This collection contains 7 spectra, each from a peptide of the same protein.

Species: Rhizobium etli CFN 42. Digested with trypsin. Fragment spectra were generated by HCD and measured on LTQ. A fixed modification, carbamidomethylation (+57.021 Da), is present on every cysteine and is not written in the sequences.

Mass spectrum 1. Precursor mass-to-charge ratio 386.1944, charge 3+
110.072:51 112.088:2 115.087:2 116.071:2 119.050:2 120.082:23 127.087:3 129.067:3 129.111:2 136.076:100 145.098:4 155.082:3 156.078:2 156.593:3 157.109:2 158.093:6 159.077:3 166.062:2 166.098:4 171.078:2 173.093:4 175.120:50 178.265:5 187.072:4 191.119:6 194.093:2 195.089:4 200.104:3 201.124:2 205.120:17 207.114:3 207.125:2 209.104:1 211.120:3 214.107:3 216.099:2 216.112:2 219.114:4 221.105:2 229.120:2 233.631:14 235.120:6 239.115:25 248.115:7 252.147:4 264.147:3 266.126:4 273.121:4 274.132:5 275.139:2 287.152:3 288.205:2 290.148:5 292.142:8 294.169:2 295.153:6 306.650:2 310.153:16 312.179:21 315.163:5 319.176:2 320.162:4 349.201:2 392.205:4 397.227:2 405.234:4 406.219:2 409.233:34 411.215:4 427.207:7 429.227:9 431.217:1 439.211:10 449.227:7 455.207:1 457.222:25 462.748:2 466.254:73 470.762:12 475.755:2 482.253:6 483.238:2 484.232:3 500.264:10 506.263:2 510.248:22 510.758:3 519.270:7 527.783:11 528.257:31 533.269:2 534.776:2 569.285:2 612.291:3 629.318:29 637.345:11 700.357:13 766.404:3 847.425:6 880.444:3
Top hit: HTAFAYGPHR, firm
Annotated peaks: 110.072 [H immonium]; 112.088 [R-NH3 immonium]; 120.082 [F immonium]; 127.087 [internal-GP-CO]; 136.076 [Y immonium]; 145.098 [internal-TA-CO]; 155.082 [internal-GP]; 156.593 [y2++]; 157.109 [y1-H2O+]; 158.093 [y1-NH3+]; 173.093 [internal-TA]; 175.120 [y1+]; 191.119 [internal-AF-CO]; 205.120 [y3++]; 207.125 [internal-PH-CO]; 211.120 [a2+]; 219.114 [internal-AF]; 221.105 [b2-H2O+]; 233.631 [y4++]; 235.120 [internal-PH]; 239.115 [b2+]; 292.142 [b3-H2O+]; 294.169 [y2-H2O+]; 295.153 [y2-NH3+]; 306.650 [y5-NH3++]; 310.153 [b3+]; 312.179 [y2+]; 315.163 [y5++]; 320.162 [internal-TAF]; 392.205 [y3-NH3+]; 409.233 [y3+]; 429.227 [a4+]; 439.211 [b4-H2O+]; 449.227 [y4-NH3+]; 455.207 [internal-YGPH]; 457.222 [b4+]; 466.254 [y4+]; 500.264 [a5+]; 510.248 [b5-H2O+]; 528.257 [b5+]; 612.291 [y5-NH3+]; 629.318 [y5+]; 700.357 [y6+]; 847.425 [y7+]

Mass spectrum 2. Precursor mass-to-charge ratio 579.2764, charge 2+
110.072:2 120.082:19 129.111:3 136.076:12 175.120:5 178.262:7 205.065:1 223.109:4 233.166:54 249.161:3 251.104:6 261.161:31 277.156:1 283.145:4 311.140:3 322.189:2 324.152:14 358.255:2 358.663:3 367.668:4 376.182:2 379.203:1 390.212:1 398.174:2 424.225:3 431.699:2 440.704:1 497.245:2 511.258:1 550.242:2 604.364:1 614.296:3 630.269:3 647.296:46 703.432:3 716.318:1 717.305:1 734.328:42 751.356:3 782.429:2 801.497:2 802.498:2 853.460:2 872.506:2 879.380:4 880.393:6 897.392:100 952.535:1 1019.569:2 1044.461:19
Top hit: IFYSPCNTR, firm
Annotated peaks: 120.082 [F immonium]; 136.076 [Y immonium]; 175.120 [y1+]; 223.109 [internal-YS-CO]; 233.166 [a2+]; 251.104 [internal-YS]; 261.161 [b2+]; 283.145 [internal-FY-CO]; 311.140 [internal-FY]; 324.152 [y5++]; 358.663 [y6-H2O++]; 367.668 [y6++]; 390.212 [y3+]; 398.174 [internal-FYS]; 424.225 [b3+]; 511.258 [b4+]; 550.242 [y4+]; 630.269 [y5-NH3+]; 647.296 [y5+]; 716.318 [y6-H2O+]; 717.305 [y6-NH3+]; 734.328 [y6+]; 879.380 [y7-H2O+]; 897.392 [y7+]; 1044.461 [y8+]

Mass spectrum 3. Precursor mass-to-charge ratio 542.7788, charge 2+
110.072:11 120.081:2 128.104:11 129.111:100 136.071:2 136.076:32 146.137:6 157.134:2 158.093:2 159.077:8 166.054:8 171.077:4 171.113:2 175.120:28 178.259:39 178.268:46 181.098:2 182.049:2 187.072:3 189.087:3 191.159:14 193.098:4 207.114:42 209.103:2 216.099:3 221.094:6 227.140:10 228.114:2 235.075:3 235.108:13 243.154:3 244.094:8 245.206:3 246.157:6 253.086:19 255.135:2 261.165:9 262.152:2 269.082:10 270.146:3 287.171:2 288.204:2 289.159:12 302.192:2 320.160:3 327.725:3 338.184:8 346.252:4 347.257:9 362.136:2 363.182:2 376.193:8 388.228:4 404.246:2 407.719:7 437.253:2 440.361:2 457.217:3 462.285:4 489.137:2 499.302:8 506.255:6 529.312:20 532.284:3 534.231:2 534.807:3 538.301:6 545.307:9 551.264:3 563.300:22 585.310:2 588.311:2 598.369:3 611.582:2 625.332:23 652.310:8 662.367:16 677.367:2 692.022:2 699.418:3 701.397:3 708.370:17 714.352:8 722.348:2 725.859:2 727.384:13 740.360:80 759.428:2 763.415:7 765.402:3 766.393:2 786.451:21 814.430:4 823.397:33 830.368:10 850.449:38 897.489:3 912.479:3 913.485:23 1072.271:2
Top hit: AYSTVQM[Oxidation]IR, firm
Annotated peaks: 136.076 [Y immonium]; 158.093 [y1-NH3+]; 175.120 [y1+]; 207.114 [a2+]; 235.108 [b2+]; 288.204 [y2+]; 499.302 [y4-CH4SO+]; 563.300 [y4+]; 598.369 [y5-CH4SO+]; 662.367 [y5+]; 699.418 [y6-CH4SO+]; 763.415 [y6+]; 786.451 [y7-CH4SO+]; 850.449 [y7+]

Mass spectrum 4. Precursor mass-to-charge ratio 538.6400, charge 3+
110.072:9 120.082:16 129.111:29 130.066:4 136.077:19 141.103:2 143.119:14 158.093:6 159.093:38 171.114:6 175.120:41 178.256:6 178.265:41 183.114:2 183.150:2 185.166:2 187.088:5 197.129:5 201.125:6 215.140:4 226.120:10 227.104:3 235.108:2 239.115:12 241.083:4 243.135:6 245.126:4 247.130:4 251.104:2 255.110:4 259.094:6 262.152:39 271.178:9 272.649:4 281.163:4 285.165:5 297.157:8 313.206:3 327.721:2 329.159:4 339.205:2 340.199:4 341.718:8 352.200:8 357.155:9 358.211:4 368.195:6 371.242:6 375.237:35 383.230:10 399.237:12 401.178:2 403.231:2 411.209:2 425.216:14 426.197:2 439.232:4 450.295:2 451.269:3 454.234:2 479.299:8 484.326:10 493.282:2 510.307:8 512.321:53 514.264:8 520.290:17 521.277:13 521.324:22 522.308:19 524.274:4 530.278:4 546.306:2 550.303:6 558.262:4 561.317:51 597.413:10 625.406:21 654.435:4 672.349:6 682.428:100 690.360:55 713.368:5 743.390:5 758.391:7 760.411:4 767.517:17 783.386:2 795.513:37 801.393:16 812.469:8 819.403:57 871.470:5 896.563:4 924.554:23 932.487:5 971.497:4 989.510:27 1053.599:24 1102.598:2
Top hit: REIIIGLEEWLSR, firm
Annotated peaks: 143.119 [internal-IG-CO]; 158.093 [y1-NH3+]; 159.093 [W immonium]; 171.114 [internal-IG]; 175.120 [y1+]; 183.114 [internal-LS-H2O]; 201.125 [internal-LS]; 215.140 [internal-EI-CO]; 241.083 [internal-EE-H2O]; 243.135 [internal-EI]; 245.126 [y2-NH3+]; 259.094 [internal-EE]; 262.152 [y2+]; 272.649 [y4-NH3++]; 281.163 [y4++]; 313.206 [b5++]; 341.718 [b6++]; 358.211 [y3-NH3+]; 371.242 [a3+]; 375.237 [y3+]; 399.237 [b3+]; 484.326 [a4+]; 512.321 [b4+]; 558.262 [internal-LEEW]; 561.317 [y4+]; 597.413 [a5+]; 625.406 [b5+]; 654.435 [a6+]; 672.349 [y5-H2O+]; 682.428 [b6+]; 690.360 [y5+]; 767.517 [a7+]; 795.513 [b7+]; 801.393 [y6-H2O+]; 819.403 [y6+]; 896.563 [a8+]; 924.554 [b8+]; 932.487 [y7+]; 971.497 [y8-H2O+]; 989.510 [y8+]; 1053.599 [b9+]; 1102.598 [y9+]

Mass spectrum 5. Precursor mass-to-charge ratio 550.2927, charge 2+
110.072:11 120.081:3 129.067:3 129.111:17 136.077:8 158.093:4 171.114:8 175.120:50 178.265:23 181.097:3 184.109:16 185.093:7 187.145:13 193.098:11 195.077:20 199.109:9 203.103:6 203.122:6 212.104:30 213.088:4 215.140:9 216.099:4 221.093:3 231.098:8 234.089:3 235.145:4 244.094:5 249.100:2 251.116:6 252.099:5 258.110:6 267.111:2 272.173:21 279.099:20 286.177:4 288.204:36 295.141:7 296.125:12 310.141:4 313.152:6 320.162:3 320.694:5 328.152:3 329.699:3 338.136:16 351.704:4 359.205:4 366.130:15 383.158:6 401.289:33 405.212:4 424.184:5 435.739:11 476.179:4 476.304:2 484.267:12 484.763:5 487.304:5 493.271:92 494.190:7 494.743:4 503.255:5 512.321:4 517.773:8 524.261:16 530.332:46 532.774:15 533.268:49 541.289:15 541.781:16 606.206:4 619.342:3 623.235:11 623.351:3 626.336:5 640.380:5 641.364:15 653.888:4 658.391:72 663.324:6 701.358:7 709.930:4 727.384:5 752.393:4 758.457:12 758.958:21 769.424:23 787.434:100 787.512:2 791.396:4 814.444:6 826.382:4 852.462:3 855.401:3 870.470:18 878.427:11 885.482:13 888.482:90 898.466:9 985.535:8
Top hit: NPTEQELLR, firm
Annotated peaks: 158.093 [y1-NH3+]; 171.114 [internal-PT-CO]; 175.120 [y1+]; 181.097 [internal-PT-H2O]; 184.109 [a2+]; 195.077 [b2-NH3+]; 199.109 [internal-PT]; 203.103 [internal-TE-CO]; 212.104 [b2+]; 213.088 [internal-TE-H2O]; 231.098 [internal-TE]; 258.110 [internal-EQ]; 288.204 [y2+]; 295.141 [b3-H2O+]; 296.125 [b3-NH3+]; 310.141 [internal-PTE-H2O]; 313.152 [b3+]; 320.694 [y5-H2O++]; 328.152 [internal-PTE]; 329.699 [y5++]; 401.289 [y3+]; 424.184 [b4-H2O+]; 435.739 [y7-H2O++]; 484.267 [y8-H2O++]; 484.763 [y8-NH3++]; 493.271 [y8++]; 512.321 [y4-H2O+]; 530.332 [y4+]; 541.289 [parent-H2O++]; 541.781 [parent-NH3++]; 640.380 [y5-H2O+]; 641.364 [y5-NH3+]; 658.391 [y5+]; 769.424 [y6-H2O+]; 787.434 [y6+]; 870.470 [y7-H2O+]; 888.482 [y7+]; 985.535 [y8+]

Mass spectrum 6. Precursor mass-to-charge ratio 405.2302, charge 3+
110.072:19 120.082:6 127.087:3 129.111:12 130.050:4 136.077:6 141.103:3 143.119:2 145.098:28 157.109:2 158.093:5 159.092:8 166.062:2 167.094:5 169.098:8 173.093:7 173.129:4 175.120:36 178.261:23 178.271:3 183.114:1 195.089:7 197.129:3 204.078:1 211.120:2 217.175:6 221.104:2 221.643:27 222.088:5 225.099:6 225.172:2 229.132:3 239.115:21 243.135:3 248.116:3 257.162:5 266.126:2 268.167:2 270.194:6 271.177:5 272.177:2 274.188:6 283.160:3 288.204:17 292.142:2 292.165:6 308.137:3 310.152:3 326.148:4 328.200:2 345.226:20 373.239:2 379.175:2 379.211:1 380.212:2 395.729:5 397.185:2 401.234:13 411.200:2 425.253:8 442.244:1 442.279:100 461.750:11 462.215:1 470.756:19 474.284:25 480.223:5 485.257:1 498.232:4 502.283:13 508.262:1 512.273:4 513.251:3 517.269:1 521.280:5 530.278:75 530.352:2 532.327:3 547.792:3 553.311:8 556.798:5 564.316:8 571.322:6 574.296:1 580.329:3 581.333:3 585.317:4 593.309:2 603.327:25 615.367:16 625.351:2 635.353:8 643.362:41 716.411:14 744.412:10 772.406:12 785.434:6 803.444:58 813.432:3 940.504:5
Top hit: RIMELEPAVR, firm
Annotated peaks: 127.087 [b2-NH3++]; 141.103 [internal-PA-CO]; 157.109 [y1-H2O+]; 158.093 [y1-NH3+]; 169.098 [internal-PA]; 175.120 [y1+]; 221.643 [y4++]; 243.135 [internal-EL]; 257.162 [y2-NH3+]; 268.167 [internal-PAV]; 270.194 [b2+]; 274.188 [y2+]; 328.200 [y3-NH3+]; 345.226 [y3+]; 373.239 [a3+]; 401.234 [b3+]; 425.253 [y4-NH3+]; 442.279 [y4+]; 461.750 [b8-H2O++]; 470.756 [b8++]; 502.283 [a4+]; 513.251 [b4-NH3+]; 530.278 [b4+]; 553.311 [y5-H2O+]; 571.322 [y5+]; 615.367 [a5+]; 625.351 [b5-H2O+]; 643.362 [b5+]; 744.412 [a6+]; 772.406 [b6+]; 940.504 [b8+]
Looks chimeric with: TATHSIEWLR (3+), giving 173.093 [b2+]; 288.204 [y2+]; 411.200 [b4+]; 474.284 [y3+]; 498.232 [b5+]; 603.327 [y4+]; 716.411 [y5+]; 803.444 [y6+]

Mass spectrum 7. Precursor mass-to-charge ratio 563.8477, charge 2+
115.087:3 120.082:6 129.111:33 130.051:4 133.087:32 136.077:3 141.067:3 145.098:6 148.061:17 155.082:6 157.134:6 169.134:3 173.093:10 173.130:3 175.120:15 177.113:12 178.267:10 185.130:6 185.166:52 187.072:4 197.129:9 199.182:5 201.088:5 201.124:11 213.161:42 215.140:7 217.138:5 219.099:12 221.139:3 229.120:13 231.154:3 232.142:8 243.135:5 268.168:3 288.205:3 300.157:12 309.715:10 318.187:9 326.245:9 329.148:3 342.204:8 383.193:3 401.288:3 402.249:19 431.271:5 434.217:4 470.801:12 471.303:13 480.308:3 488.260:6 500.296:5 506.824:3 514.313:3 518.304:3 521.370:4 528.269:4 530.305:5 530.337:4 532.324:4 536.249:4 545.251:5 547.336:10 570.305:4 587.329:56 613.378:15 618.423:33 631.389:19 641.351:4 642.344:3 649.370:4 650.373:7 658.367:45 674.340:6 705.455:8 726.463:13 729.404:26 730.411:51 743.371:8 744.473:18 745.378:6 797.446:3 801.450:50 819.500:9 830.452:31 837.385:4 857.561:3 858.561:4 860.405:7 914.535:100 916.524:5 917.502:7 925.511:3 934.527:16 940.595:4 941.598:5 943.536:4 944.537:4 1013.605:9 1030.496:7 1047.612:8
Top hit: IVLAAEELLR, firm
Annotated peaks: 175.120 [y1+]; 185.166 [a2+]; 213.161 [b2+]; 288.205 [y2+]; 326.245 [b3+]; 401.288 [y3+]; 530.337 [y4+]; 642.344 [y5-NH3+]; 730.411 [y6+]; 801.450 [y7+]; 914.535 [y8+]; 1013.605 [y9+]

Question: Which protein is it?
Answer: Cytochrome P450 monooxygenase protein (RHE_PD00215, Q8KLB1).

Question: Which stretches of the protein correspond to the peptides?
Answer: IFYSPCNTR (138-146), RIMELEPAVR (212-221), NPTEQELLR (356-364), IVLAAEELLR (370-379), AYSTVQMIR (380-388), HTAFAYGPHR (436-445), REIIIGLEEWLSR (454-466).

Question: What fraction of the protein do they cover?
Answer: 70 of its 496 residues (14%).